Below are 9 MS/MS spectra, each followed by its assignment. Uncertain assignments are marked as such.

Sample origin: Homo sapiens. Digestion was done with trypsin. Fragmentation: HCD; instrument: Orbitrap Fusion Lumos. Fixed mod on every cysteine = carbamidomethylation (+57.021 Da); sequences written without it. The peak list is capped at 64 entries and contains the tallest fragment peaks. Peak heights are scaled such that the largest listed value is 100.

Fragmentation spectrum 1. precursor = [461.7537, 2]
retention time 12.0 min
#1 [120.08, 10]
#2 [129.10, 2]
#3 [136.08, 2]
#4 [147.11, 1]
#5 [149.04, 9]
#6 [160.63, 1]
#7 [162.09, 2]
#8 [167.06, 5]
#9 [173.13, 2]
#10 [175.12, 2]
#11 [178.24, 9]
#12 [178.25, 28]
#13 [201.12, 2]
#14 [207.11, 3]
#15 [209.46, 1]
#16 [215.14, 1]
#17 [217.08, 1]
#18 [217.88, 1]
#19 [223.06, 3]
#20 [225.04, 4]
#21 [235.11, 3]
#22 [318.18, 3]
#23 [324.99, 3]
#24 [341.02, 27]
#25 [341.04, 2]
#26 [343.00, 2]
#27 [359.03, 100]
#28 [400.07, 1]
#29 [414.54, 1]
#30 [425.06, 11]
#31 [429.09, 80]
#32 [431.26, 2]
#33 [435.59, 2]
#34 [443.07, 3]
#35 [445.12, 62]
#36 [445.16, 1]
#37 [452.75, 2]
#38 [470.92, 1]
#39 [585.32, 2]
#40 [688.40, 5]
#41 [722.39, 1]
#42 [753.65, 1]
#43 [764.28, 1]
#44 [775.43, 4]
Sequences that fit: {"FSGSLIGNK": "outside chance", "FSGSILGNK": "outside chance"}
I/L variants: identical fragment masses.
Peak labels, taking the likeliest candidate: Imm-F at 120.08, y1-H2O at 129.10, y1 at 147.11, a2 at 207.11, b2 at 235.11, y3 at 318.18, y4 at 431.26, precursor-H2O^2 at 452.75, y7 at 688.40, y8 at 775.43

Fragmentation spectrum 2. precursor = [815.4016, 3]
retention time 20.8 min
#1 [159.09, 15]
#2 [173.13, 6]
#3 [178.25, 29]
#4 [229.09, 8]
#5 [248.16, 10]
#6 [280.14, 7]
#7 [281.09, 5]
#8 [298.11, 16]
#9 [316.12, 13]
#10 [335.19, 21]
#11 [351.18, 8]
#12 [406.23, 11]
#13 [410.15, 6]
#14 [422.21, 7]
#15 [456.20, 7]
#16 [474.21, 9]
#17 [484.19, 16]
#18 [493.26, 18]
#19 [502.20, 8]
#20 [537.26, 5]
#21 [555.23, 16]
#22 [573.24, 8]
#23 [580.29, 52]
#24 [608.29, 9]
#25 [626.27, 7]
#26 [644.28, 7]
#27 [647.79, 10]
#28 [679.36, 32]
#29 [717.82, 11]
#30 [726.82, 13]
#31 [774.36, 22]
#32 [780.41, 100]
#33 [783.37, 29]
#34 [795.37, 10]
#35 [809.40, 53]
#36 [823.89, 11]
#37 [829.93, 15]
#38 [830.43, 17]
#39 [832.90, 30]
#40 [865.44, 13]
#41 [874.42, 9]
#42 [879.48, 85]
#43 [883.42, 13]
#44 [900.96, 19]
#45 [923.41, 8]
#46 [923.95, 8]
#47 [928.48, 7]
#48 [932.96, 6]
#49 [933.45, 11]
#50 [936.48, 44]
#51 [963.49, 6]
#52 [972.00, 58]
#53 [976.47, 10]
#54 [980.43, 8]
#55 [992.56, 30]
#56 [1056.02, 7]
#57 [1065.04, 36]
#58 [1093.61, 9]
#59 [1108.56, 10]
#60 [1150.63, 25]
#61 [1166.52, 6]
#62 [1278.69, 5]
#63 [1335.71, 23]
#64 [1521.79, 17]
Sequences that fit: {"DTAMFFAHWGQGTLVTVSSASTK as its M+2 isotope": "secure"}
Protein's organism: Homo sapiens | Stretches of unproven order: D1-F6, T22-K23
Peak labels: Imm-W at 159.09, y2 at 248.16, y3 at 335.19, y4 at 406.23, y5 at 493.26, y6 at 580.29, y7 at 679.36, y8 at 780.41, y16^2 at 829.93, y16^2 isotope at 830.43, y17^2 at 865.44, y9 at 879.48, y10 at 992.56, y11 at 1093.61, y12 at 1150.63, y13 at 1278.69, y14 at 1335.71, y15 at 1521.79

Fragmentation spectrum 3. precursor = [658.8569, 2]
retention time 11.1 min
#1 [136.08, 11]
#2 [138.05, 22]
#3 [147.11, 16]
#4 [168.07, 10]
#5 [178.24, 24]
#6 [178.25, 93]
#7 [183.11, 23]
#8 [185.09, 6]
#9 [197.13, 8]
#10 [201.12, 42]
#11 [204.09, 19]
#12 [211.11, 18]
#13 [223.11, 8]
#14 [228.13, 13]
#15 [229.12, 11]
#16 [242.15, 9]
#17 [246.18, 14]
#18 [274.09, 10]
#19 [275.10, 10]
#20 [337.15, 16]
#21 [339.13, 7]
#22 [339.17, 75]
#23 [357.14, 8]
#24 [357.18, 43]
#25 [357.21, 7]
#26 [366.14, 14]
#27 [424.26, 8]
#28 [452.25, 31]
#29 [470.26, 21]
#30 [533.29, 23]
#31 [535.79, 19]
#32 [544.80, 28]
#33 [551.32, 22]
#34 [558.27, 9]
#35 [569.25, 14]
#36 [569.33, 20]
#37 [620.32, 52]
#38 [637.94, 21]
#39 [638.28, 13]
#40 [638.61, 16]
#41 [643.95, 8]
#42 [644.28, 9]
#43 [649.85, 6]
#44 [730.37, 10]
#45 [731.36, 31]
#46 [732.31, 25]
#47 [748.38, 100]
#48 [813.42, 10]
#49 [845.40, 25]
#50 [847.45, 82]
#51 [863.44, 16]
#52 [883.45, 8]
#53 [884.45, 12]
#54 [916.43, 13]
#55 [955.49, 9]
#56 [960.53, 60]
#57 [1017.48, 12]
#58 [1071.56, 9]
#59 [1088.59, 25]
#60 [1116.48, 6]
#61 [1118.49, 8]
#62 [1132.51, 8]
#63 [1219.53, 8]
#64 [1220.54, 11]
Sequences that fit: unassigned

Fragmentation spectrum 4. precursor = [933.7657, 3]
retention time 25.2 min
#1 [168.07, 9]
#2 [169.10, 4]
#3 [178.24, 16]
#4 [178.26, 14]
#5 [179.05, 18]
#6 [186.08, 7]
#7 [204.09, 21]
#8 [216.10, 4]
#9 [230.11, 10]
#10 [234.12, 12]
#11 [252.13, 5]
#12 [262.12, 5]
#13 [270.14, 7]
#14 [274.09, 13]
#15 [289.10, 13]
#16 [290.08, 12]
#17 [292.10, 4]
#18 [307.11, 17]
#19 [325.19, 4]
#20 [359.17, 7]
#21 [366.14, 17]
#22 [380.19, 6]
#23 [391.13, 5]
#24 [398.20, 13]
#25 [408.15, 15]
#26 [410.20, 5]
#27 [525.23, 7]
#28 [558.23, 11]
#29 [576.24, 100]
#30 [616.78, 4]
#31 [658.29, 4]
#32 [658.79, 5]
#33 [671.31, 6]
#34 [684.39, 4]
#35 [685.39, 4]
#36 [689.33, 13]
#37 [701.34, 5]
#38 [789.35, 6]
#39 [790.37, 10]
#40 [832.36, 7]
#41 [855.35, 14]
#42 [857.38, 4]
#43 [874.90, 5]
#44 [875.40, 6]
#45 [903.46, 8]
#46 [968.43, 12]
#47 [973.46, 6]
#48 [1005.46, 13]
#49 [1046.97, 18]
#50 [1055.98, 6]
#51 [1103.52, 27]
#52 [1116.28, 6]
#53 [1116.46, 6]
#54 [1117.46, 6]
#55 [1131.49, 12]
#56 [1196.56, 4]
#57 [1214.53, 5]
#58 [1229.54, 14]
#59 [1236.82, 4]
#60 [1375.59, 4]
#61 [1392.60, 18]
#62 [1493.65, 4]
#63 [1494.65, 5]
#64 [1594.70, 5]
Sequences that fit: {"NFPPSQDASGDLYTTSSQLTLPATQC": "secure"}
Precursor error: +1.7 ppm | Cleavage: one end was not made by the enzyme | Stretches of unproven order: N1-F2, P4-Q6, D7-A8, S9-D11, S16-Q18, P22-A23
Peak labels: PA internal at 169.10, y1 at 179.05, SQ internal at 216.10, TQ internal at 230.11, a2 at 234.12, PAT-H2O internal at 252.13, b2 at 262.12, PAT internal at 270.14, y2-H2O at 289.10, y2-NH3 at 290.08, y2 at 307.11, b3 at 359.17, y3-NH3 at 391.13, PATQ internal at 398.20, y3 at 408.15, PPSQ internal at 410.20, PPSQD internal at 525.23, y5-H2O at 558.23, y5 at 576.24, b6 at 671.31, y6 at 689.33, y7 at 790.37, b8 at 857.38, y8 at 903.46, b11 at 1116.46, b11 isotope at 1117.46, b12 at 1229.54, b13 at 1392.60, b14 at 1493.65, b14 isotope at 1494.65, b15 at 1594.70

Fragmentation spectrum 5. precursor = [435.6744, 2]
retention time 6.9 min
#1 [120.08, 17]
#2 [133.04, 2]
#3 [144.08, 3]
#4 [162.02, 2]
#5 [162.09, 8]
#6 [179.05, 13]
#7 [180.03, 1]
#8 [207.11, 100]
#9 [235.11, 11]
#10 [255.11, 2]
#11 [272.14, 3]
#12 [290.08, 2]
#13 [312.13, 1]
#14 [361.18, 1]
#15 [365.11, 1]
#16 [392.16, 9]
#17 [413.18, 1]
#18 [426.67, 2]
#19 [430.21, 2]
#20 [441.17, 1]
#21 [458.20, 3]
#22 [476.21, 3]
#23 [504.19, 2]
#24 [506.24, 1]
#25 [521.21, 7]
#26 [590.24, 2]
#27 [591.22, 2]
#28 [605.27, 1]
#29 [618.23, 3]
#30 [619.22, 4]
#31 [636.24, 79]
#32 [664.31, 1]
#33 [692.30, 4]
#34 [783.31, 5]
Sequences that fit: {"SFN[Deamidated]RGEC": "secure"}
Precursor error: +0.6 ppm | Stretches of unproven order: G5-E6
Peak labels: Imm-F at 120.08, Imm-C(cam) at 133.04, y1 at 179.05, a2 at 207.11, b2 at 235.11, N[Deamidated]R internal at 272.14, y2-H2O at 290.08, y3 at 365.11, y6^2 at 392.16, precursor-H2O^2 at 426.67, N[Deamidated]RGE internal at 458.20, y4-NH3 at 504.19, b4 at 506.24, y4 at 521.21, y5-H2O at 618.23, y5-NH3 at 619.22, y5 at 636.24, a6 at 664.31, b6 at 692.30, y6 at 783.31

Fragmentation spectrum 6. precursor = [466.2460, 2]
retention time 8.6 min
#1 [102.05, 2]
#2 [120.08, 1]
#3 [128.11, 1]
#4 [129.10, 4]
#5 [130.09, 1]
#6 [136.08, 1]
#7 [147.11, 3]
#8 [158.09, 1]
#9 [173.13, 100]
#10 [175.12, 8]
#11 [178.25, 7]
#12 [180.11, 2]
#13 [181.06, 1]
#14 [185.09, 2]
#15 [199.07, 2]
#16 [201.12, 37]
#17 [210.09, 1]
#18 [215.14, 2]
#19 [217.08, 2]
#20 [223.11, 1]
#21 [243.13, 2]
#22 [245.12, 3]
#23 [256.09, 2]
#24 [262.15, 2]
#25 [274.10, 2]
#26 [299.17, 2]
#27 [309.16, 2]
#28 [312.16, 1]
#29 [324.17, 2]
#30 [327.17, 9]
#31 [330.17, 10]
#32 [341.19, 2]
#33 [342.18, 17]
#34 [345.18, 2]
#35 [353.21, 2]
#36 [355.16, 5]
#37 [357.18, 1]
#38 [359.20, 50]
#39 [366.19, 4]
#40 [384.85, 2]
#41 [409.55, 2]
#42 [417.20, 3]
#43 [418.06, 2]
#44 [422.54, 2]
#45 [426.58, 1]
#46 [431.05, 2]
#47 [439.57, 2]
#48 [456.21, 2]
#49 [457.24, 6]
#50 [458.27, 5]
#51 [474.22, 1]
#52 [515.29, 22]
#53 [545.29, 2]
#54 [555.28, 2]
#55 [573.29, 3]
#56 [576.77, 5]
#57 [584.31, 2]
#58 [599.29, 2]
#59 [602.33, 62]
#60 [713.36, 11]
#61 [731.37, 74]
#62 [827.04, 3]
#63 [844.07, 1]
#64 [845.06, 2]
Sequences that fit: {"SLESGVPSR": "secure"}
Precursor error: +0.4 ppm | Cleavage: one end was not made by the enzyme | Stretches of unproven order: S1-L2
Peak labels: Imm-E at 102.05, y1-NH3 at 158.09, a2 at 173.13, y1 at 175.12, PS internal at 185.09, ES-H2O internal at 199.07, b2 at 201.12, LE-CO internal at 215.14, ES internal at 217.08, LE internal at 243.13, y2-NH3 at 245.12, ESG-H2O internal at 256.09, y2 at 262.15, ESG internal at 274.10, b3-H2O at 312.16, b3 at 330.17, y3-H2O at 341.19, y3-NH3 at 342.18, y7-H2O^2 at 357.18, y3 at 359.20, y7^2 at 366.19, b4 at 417.20, b5-H2O at 456.21, precursor-H2O^2 at 457.24, y4 at 458.27, b5 at 474.22, y5 at 515.29, a6 at 545.29, b6-H2O at 555.28, b6 at 573.29, y6-H2O at 584.31, y6 at 602.33, y7-H2O at 713.36, y7 at 731.37

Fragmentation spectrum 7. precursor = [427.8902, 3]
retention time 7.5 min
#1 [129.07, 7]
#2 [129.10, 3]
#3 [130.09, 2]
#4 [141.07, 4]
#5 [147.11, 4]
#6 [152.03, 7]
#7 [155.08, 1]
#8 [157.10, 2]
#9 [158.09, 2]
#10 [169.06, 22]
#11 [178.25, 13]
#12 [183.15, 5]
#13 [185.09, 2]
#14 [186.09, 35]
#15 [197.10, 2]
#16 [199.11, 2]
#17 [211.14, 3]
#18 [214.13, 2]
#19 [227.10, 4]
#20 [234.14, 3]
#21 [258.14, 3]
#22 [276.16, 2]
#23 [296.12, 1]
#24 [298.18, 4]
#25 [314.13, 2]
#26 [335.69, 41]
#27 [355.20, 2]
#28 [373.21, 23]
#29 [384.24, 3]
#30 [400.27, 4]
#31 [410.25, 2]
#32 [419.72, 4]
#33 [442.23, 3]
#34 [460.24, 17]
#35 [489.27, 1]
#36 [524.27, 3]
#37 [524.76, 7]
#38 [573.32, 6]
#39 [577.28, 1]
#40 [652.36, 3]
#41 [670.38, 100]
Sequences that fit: {"GRFTISRDN[Deamidated]SK": "uncertain"}
Peak labels: y1-H2O at 129.10, y1-NH3 at 130.09, y1 at 147.11, b2-NH3 at 197.10, b2 at 214.13, y2 at 234.14, b9^2 at 524.76

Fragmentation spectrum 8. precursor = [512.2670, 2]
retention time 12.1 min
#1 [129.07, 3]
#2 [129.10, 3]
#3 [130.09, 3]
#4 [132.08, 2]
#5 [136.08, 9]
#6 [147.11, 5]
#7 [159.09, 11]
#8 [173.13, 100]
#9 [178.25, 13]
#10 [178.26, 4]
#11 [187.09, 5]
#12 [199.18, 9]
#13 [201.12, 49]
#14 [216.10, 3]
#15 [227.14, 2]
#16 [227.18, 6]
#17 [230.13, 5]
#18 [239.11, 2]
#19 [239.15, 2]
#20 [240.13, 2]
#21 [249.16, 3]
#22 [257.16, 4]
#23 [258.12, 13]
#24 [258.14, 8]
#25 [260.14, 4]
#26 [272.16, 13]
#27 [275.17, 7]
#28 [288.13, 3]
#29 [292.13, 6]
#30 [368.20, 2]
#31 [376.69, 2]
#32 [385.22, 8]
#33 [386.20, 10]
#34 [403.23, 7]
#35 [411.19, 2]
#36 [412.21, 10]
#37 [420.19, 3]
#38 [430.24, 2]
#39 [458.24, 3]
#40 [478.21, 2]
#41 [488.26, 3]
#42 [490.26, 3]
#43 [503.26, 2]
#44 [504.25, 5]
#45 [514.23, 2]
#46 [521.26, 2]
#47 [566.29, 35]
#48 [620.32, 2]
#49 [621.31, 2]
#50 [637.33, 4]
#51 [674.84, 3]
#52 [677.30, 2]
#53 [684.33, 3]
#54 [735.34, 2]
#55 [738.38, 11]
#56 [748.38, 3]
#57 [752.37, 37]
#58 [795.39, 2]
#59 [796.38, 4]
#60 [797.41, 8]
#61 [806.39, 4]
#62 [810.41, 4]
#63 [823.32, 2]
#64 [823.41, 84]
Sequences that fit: {"KEKM[Oxidation]SQQK as its M+1 isotope": "favoured"}
Peak labels: y1-H2O at 129.10, y1-NH3 at 130.09, y1 at 147.11, b2-H2O at 240.13, y2-H2O at 257.16, b2 at 258.14, y2 at 275.17, y3-H2O at 385.22, y3-NH3 at 386.20, y3 at 403.23, y4 at 490.26, precursor-NH3^2 at 503.26

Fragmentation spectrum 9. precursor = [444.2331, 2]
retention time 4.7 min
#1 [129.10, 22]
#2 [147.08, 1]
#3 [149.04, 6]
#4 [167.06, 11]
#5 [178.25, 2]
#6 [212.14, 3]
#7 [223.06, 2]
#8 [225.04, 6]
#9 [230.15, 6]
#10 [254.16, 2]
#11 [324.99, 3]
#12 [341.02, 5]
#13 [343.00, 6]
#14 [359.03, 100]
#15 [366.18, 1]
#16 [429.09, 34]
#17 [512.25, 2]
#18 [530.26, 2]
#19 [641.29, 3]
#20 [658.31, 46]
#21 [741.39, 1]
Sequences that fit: not identified